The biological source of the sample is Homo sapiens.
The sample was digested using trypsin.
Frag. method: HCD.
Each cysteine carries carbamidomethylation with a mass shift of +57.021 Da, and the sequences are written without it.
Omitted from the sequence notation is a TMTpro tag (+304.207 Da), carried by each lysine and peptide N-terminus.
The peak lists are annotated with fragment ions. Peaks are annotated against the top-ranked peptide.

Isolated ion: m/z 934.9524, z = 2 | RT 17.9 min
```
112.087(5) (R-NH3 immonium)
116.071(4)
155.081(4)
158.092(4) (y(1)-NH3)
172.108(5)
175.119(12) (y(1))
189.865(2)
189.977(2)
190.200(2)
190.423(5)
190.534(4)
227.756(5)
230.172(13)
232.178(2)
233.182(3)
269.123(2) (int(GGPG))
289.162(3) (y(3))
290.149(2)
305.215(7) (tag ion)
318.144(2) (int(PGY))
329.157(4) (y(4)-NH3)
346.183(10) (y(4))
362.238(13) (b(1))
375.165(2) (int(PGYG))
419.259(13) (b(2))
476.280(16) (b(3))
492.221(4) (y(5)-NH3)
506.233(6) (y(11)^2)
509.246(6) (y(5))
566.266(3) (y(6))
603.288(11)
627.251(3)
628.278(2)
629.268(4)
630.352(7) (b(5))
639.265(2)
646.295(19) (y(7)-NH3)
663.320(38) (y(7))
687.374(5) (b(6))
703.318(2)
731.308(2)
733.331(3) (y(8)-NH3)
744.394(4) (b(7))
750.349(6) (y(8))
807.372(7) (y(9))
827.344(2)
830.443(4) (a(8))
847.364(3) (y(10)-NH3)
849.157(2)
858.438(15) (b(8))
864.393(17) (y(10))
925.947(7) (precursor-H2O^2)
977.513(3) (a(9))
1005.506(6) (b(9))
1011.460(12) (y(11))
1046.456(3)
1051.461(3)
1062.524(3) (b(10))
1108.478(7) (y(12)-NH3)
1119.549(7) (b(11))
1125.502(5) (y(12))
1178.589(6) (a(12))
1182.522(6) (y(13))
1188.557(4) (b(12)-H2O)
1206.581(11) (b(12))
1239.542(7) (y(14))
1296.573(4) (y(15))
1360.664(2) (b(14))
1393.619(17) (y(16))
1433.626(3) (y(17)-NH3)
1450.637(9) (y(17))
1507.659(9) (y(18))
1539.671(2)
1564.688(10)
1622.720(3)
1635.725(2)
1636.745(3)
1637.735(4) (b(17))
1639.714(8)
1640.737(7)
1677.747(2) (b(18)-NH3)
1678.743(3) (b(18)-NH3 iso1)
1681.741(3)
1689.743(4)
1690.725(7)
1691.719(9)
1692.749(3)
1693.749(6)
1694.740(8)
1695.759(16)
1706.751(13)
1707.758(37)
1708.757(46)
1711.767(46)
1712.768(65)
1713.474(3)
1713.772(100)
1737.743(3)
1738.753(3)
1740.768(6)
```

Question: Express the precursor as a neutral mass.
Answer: Result 1867.890 Da; calc: (m/z − 1.00728) × 2.

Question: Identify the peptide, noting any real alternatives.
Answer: GGGPGGGNFGGSPGYGGGR
How sure: 0.99